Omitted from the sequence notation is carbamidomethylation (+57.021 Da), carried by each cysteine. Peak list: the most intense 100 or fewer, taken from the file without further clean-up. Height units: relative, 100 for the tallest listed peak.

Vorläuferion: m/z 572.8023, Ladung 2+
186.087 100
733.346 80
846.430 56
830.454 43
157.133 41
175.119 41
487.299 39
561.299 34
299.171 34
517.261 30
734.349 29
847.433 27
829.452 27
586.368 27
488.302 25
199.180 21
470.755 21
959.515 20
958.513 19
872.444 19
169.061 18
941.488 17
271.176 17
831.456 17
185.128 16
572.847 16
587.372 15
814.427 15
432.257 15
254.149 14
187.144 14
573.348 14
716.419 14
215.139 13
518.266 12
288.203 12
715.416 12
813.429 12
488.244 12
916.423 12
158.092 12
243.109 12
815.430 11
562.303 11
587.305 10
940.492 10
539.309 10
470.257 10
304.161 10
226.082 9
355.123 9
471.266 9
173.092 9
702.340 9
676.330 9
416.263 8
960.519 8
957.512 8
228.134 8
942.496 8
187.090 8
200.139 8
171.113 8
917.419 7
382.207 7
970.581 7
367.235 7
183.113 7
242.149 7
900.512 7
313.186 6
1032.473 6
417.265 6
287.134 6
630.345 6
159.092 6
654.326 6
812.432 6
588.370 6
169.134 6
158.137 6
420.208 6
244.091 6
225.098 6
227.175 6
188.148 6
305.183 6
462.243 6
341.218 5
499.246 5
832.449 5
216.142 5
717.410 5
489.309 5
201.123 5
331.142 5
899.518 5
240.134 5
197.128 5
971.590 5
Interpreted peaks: 158.092 [a2]; 169.061 [b2-NH3]; 175.119 [y1]; 186.087 [b2]; 187.090 [b2 isotope]; 271.176 [a3]; 299.171 [b3]; 341.218 [int(NIL)]; 432.257 [y4]; 561.299 [y5]; 562.303 [y5 isotope]; 676.330 [y6]; 733.346 [y7]; 734.349 [y7 isotope]; 846.430 [y8]; 847.433 [y8 isotope]; 959.515 [y9]; 960.519 [y9 isotope]
Ranked matches:
1. ANILGDEGISR	confident, 99%
PTMs: none
Molecular formula: C47H81N15O18
Precursor mass error: +1.4 ppm
Bond coverage: 7 of 10
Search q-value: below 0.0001
Protein: Transcriptional regulator, AraC family (SPO1057, Q5LUJ7)
Position in protein: 201-211
Precursor neutral mass: 1143.590 Da
Order not fixed by the main ion series: A1-N2, G8-S10
Probable co-eluting peptide: ALQNEVAQLR, charge 2, m/z 571.32; its peaks: 185.128 [b2]; 288.203 [y2]; 313.186 [b3]; 416.263 [y3]; 487.299 [y4]; 586.368 [y5]; 829.452 [y7]; 957.512 [y8]

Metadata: Species in the dataset: Alteromonas macleodii and Ruegeria pomeroyi DSS-3. The sample: strain: DSS-3; material: cells; medium: glucose + acetate. Digestion of the proteins employed trypsin. Spectrometer: Orbitrap Fusion.